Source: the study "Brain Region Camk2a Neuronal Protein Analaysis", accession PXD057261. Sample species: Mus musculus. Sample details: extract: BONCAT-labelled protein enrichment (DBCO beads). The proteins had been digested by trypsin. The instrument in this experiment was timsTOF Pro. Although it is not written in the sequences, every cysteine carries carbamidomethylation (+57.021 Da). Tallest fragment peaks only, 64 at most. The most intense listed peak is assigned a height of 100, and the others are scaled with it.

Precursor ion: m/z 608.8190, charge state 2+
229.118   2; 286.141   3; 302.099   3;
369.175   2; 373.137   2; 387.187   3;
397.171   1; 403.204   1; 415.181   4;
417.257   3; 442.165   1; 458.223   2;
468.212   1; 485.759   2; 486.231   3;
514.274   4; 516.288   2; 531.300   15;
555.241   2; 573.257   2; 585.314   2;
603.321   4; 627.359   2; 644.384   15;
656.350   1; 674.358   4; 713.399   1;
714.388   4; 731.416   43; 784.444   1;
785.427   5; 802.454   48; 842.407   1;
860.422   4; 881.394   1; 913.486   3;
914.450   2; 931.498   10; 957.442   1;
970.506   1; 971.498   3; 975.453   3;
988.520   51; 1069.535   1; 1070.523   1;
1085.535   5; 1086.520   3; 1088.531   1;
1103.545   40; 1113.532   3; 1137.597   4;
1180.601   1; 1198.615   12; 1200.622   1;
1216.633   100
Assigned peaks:
* 1216.633 = prec
* 988.520 = y9
* 802.454 = y7
* 731.416 = y6
* 1103.545 = y10
* 644.384 = y5
* 531.300 = y4
* 931.498 = y8
* 1085.535 = y10-H2O
* 785.427 = y7-NH3
* 714.388 = y6-NH3
* 415.181 = b4
* 514.274 = y4-NH3
* 417.257 = y3
* 387.187 = a4
* 913.486 = y8-H2O
* 1086.520 = y10-NH3
* 971.498 = y9-NH3
* 286.141 = b3
* 302.099 = int(DGE)
* 373.137 = int(DGEA)
* 555.241 = b6-H2O
* 229.118 = b2
* 485.759 = y9-H2O^2
* 627.359 = y5-NH3
* 573.257 = b6
* 397.171 = b4-H2O
* 713.399 = y6-H2O
* 970.506 = y9-H2O
* 468.212 = b5-H2O
* 784.444 = y7-H2O
* 1070.523 = b10
Peptide call: LDGEASINNRK
Probability: 99%
Modifications: none
Molecular formula: C49H85N17O19
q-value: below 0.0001
Organism: Mus musculus
Measured neutral mass: 1215.623 Da
Residues whose order the peaks leave open: N9-R10